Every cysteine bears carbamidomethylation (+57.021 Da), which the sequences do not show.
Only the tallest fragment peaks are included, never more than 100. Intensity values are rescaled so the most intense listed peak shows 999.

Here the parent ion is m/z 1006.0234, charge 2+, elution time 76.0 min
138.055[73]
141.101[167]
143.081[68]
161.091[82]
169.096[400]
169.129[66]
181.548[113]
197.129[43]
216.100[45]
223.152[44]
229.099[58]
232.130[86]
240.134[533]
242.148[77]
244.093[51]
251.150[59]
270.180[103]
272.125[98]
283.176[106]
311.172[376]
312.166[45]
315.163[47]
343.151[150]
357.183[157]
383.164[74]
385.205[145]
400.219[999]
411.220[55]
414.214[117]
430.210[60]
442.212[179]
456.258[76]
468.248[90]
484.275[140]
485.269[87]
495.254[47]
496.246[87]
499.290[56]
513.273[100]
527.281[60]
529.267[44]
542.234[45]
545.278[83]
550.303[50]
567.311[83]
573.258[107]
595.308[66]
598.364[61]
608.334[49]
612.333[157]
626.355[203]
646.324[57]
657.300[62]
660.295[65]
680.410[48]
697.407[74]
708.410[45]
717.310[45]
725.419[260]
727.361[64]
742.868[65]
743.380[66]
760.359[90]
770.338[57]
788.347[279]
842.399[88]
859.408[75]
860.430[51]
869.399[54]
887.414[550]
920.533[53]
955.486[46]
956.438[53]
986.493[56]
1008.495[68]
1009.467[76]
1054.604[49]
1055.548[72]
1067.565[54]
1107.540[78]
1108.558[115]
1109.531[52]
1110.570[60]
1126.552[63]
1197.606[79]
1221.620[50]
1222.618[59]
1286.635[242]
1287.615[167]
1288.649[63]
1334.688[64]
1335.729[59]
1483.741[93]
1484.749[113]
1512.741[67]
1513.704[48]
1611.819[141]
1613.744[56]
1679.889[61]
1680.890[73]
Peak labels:
ion	m/z
y2-H2O	143.08
y2	161.09
internal SGA	216.10
y3	232.13
internal PAA	240.13
b2	242.15
internal VGL	270.18
internal DVG	272.13
internal PAAA	311.17
b3	357.18
y5	400.22
internal PMGGV	442.21
b5-H2O	495.25
b5-NH3	496.25
y6	499.29
b5	513.27
internal PMGGVM	573.26
b6-H2O	608.33
b6	626.36
b7	725.42
b11	1067.57
y15	1286.64
b16	1512.74
b17	1611.82
Peptide call: IQDVGLVPMGGVMSGAVPAAAA
Probability: 0.90
Mods: none | Bond coverage: 10 of 21 | Protein match: Large ribosomal subunit protein bL12m (MRPL12, P52815) | Observed mass: 2010.032 Da | Order not fixed by the main ion series: I1-Q2, V4-G5, P8-G11, V12-A16, P18-A19

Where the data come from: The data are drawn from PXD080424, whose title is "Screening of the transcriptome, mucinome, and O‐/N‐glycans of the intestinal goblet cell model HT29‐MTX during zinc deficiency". The biological material was derived from Homo sapiens. The protease here was trypsin. Run on Orbitrap Eclipse, fragmented with HCD.